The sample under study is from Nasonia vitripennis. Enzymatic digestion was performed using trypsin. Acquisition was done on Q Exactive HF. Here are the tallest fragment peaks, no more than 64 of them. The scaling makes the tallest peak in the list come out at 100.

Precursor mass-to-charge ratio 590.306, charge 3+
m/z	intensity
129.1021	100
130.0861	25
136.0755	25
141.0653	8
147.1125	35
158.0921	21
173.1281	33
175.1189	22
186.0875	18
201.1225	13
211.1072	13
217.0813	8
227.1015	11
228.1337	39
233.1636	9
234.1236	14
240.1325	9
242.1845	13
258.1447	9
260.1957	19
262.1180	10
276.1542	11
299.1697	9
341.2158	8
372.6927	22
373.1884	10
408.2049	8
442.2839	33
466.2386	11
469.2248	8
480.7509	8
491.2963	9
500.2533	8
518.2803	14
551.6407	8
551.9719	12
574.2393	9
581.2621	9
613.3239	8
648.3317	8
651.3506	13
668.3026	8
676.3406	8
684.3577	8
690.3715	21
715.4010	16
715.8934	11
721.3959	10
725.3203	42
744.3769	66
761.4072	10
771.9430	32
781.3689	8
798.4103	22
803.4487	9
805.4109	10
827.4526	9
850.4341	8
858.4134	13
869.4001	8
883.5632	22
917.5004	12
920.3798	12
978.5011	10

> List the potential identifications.
1. NALKQENLNPEIEEK [99%]

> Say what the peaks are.
y1 (147.1125), y2 (276.1542), y4 (518.2803), y6 (744.3769), y6^2 (372.6927), y7 (858.4134), b2 (186.0875), b3 (299.1697), b6 (684.3577), b7 (798.4103), y1-H2O (129.1021), y1-NH3 (130.0861), y2-H2O (258.1447), b7-NH3 (781.3689), a2 (158.0921), int. PEIE (469.2248)

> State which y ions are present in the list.
y1, y2, y4, y6 and y7.

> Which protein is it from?
Nucleosome-remodeling factor subunit NURF301 (A0A7M7TAX7), residues 2309 to 2323 (shared; other genes: 4).